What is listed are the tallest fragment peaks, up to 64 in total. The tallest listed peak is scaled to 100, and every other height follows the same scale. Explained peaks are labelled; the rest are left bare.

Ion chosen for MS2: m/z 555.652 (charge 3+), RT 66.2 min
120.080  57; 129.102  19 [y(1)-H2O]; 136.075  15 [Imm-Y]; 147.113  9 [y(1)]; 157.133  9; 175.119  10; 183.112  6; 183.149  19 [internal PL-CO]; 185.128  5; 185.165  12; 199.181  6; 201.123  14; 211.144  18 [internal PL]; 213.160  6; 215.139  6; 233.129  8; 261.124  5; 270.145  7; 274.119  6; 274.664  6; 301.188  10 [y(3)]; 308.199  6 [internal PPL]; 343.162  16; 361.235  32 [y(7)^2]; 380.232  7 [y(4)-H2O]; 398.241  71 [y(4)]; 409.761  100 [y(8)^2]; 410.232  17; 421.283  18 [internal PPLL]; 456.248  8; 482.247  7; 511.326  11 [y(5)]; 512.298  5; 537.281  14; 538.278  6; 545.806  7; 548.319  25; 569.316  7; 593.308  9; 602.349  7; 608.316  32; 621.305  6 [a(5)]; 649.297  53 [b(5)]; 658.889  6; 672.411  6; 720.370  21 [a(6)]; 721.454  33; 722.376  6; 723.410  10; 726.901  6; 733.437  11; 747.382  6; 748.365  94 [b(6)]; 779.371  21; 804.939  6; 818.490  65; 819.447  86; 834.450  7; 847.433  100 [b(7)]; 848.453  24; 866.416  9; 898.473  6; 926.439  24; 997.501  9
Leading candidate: YRAEEVVPPLLPPGK (confidence 99%)
Modified residues: none
Matched intensity: 48%
Source protein: Inner membrane complex protein IMC2A (IMC2A, S8G6H2)
Location: 320-334
Residues whose order the peaks leave open: Y1-E5, P9-L10, P13-G14

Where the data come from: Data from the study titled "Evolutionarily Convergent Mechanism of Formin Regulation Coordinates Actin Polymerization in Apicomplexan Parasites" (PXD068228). Species of origin: Toxoplasma gondii ME49. The enzyme used for digestion was trypsin. These spectra were measured on Orbitrap Eclipse.